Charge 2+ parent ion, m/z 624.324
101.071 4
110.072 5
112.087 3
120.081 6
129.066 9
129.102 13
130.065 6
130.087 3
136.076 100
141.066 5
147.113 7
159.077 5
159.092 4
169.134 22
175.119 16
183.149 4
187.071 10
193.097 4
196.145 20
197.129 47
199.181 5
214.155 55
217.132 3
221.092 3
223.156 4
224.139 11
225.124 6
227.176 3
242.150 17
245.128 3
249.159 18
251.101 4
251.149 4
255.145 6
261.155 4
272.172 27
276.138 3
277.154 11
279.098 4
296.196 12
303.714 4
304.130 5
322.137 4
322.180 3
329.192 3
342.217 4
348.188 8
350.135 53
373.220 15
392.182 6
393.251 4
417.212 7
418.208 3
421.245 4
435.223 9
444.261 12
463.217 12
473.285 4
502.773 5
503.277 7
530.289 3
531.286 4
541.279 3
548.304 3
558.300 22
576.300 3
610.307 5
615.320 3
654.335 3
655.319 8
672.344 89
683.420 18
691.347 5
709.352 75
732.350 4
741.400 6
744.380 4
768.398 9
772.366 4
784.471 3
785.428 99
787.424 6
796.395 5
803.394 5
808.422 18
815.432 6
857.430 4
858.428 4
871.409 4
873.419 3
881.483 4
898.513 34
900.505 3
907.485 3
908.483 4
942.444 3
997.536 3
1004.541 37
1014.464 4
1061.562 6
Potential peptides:
1) AN[Deamidated]YLLNNATPR 0.99
PTMs: deamidation on N2
Elemental formula: C54H86N16O18
Bonds covered: 9 of 10
Measured neutral mass: 1246.633 Da
Peak annotations:
| m/z | ion |
|---|---|
| 175.119 | y1 |
| 272.172 | y2 |
| 373.220 | y3 |
| 444.261 | y4 |
| 558.300 | y5 |
| 672.344 | y6 |
| 785.428 | y7 |
| 898.513 | y8 |
| 531.286 | y9^2+ |
| 187.071 | b2 |
| 350.135 | b3 |
| 463.217 | b4 |
| 576.300 | b5 |
| 255.145 | y2-NH3 |
| 541.279 | y5-NH3 |
| 654.335 | y6-H2O |
| 655.319 | y6-NH3 |
| 768.398 | y7-NH3 |
| 881.483 | y8-NH3 |
| 159.077 | a2 |
| 322.137 | a3 |
| 435.223 | a4 |
| 548.304 | a5 |
| 615.320 | parent-H2O^2+ |
| 199.181 | int LL-CO |
| 227.176 | int LL |
| 249.159 | int YL-CO |
| 251.101 | int N[Deamidated]Y-CO |
| 277.154 | int YL |
| 279.098 | int N[Deamidated]Y |
| 392.182 | int N[Deamidated]YL |
| 112.087 | Imm-R-NH3 |
| 136.076 | Imm-Y |

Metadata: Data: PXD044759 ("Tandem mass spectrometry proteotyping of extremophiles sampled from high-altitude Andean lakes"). Sample conditions: organism: unclassified Chromatiaceae bacterium; strain: isolate SS13; material: cells. Digestion protease: trypsin. Instrument: Q Exactive HF.